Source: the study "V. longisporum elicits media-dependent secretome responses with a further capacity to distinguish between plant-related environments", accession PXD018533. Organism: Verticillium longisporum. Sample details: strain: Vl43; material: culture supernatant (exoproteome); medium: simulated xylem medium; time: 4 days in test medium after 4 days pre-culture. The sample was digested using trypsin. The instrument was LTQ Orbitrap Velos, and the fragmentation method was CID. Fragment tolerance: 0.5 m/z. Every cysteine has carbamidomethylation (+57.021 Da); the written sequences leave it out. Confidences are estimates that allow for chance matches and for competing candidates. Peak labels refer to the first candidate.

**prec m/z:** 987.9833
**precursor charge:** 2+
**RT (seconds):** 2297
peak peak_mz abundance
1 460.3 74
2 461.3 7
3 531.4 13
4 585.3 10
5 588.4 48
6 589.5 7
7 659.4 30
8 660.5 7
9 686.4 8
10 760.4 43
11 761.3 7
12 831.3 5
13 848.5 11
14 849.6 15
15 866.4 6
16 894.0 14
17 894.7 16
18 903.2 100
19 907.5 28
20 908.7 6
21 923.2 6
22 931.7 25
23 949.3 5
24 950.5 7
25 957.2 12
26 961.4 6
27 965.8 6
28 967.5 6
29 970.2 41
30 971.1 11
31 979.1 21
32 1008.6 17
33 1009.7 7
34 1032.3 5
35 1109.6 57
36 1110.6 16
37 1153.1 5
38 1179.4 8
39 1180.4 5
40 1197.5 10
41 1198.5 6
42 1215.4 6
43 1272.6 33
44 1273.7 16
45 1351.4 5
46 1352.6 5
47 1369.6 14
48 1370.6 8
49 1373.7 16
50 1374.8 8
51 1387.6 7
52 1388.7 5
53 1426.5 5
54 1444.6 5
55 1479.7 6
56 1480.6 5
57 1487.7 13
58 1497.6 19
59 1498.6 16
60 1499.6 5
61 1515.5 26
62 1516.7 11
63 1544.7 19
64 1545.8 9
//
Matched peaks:
- 460.3: y4
- 461.3: y4 iso1
- 531.4: y5
- 585.3: b6-NH3
- 588.4: y6
- 589.5: y6 iso1
- 659.4: y7
- 660.5: y7 iso1
- 686.4: b7-NH3
- 760.4: y8
- 761.3: y8 iso1
- 848.5: b8-H2O
- 866.4: b8
- 894.0: y17-H2O^2
- 903.2: y17^2
- 907.5: y9
- 908.7: y9 iso1
- 931.7: y18^2
- 950.5: b9-NH3
- 967.5: b9
- 979.1: precursor-H2O^2
- 1008.6: y10
- 1009.7: y10 iso1
- 1109.6: y11
- 1110.6: y11 iso1
- 1197.5: b11-H2O
- 1272.6: y12
- 1273.7: y12 iso1
- 1369.6: b13-H2O
- 1370.6: b13-H2O iso1
- 1373.7: y13
- 1374.8: y13 iso1
- 1387.6: b13
- 1388.7: b13 iso1
- 1444.6: b14
- 1487.7: y14
- 1497.6: b15-H2O
- 1498.6: b15-H2O iso1
- 1544.7: y15
- 1545.8: y15 iso1
Ranking:
* IGPYGNTYTTFTAGAPTSR (99%)
Mods: none
Theoretical neutral mass: 1973.9483 Da
Bonds covered: 14 of 18